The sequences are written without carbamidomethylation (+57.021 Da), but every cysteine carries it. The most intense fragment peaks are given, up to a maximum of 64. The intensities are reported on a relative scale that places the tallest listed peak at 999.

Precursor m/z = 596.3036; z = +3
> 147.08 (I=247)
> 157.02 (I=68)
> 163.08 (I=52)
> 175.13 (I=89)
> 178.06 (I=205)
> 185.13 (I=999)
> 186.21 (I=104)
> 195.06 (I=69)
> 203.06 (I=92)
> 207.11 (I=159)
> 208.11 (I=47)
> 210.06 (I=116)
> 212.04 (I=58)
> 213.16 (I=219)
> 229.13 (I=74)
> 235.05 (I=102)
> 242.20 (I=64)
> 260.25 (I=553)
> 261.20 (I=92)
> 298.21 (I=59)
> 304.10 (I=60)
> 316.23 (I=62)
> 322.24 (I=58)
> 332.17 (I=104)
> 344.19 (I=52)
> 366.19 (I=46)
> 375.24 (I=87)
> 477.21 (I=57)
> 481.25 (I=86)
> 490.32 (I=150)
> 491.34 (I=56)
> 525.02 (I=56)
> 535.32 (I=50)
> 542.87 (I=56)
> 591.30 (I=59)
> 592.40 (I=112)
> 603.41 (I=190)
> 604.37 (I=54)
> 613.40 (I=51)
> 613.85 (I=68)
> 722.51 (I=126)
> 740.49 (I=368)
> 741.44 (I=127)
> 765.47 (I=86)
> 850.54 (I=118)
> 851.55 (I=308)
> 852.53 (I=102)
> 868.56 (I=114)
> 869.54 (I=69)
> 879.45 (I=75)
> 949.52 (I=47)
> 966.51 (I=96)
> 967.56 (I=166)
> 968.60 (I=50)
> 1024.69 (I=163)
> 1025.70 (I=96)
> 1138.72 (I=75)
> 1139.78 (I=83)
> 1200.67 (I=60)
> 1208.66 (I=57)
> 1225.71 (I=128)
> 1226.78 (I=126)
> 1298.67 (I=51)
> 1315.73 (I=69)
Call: VLDSFSNGVQHLDDLK
Match probability: 0.85
Could also be: none
Monoisotopic mass: 1785.8897 Da | Error: -0.4 ppm | Bonds covered: 12 of 15 | Measured neutral mass: 1785.889 Da
Interpreted peaks: 147.08 [y1]; 185.13 [a2]; 213.16 [b2]; 242.20 [y2-H2O]; 260.25 [y2]; 375.24 [y3]; 490.32 [y4]; 491.34 [y4 isotope]; 603.41 [y5]; 613.40 [y11 2+]; 740.49 [y6]; 741.44 [y6 isotope]; 850.54 [y7-H2O]; 851.55 [y7-NH3]; 852.53 [y7-NH3 isotope]; 868.56 [y7]; 869.54 [y7 isotope]; 967.56 [y8]; 968.60 [y8 isotope]; 1024.69 [y9]; 1025.70 [y9 isotope]; 1138.72 [y10]; 1208.66 [y11-NH3]; 1225.71 [y11]

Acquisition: Proteolysis: trypsin. The technique used to fragment the peptides was HCD. Fragment masses are of low resolution, good to about 0.5 m/z.